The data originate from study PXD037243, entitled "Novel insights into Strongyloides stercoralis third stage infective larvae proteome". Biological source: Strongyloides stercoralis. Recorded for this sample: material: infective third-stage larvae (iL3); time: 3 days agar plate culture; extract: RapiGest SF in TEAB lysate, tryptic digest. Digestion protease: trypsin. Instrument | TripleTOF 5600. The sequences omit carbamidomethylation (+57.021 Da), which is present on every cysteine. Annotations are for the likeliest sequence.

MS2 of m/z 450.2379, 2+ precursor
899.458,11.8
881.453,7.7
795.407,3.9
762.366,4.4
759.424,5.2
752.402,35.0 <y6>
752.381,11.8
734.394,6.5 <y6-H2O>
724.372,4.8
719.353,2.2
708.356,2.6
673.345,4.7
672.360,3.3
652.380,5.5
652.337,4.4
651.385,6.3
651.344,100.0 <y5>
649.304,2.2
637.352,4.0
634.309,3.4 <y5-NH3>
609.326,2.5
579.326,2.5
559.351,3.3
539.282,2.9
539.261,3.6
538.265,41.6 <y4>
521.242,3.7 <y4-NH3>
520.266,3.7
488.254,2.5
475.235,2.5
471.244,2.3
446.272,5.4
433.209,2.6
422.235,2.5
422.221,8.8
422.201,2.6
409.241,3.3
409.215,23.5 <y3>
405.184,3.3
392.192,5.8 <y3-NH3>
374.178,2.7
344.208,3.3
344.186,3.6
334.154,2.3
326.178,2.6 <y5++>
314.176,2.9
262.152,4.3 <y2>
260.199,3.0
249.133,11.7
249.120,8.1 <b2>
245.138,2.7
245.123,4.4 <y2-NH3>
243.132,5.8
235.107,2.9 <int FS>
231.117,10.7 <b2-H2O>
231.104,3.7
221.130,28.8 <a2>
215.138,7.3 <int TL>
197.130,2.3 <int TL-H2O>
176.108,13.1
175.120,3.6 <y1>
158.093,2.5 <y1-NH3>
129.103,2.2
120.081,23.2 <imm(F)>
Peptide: FTLEFSR (99%)
Mods: none; Calculated monoisotopic mass: 898.4549 Da; Mass error: +7.1 ppm; Source protein: Calcium-transporting ATPase (A0A0K0E519); Taxon: Strongyloides stercoralis; Neutral mass: 898.461 Da; Residues the ladder does not order: none